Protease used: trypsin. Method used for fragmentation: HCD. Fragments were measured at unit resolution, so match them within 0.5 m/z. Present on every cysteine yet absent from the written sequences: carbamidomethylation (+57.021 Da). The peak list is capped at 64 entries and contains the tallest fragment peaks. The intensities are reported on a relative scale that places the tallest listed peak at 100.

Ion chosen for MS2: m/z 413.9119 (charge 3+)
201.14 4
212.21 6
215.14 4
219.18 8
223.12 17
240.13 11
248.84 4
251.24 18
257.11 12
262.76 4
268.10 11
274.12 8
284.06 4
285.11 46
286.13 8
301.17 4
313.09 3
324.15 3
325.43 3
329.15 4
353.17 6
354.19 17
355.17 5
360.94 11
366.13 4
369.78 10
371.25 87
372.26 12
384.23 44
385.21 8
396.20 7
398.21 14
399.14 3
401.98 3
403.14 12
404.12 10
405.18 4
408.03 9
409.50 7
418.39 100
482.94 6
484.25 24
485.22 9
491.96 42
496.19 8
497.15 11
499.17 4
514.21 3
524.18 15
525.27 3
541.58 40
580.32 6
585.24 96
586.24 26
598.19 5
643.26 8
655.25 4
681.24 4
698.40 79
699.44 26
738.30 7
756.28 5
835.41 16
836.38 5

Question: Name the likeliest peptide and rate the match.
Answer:
1. GTVFHITLPVR: very high

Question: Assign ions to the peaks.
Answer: 418.39 [y7 2+], 585.24 [y5], 371.25 [y3], 698.40 [y6], 491.96 [y8 2+], 541.58 [y9 2+], 586.24 [y5 13C], 699.44 [y6 13C], 484.25 [y4], 354.19 [y3-NH3], 835.41 [y7], 524.18 [b5-H2O or b10-H2O 2+], 372.26 [y3 13C], 257.11 [y2-NH3], 240.13 [b3-H2O], 369.78 [b7-H2O 2+], 485.22 [y4 13C], 408.03 [precursor-H2O 3+], 274.12 [y2], 353.17 [y3-H2O], 756.28 [b7], 836.38 [y7 13C], 355.17 [y3-NH3 13C], 655.25 [b6]

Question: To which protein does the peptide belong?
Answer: Sporulation kinase E (kinE, O31661), residues 718 to 728.

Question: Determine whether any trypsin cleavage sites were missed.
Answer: None were missed.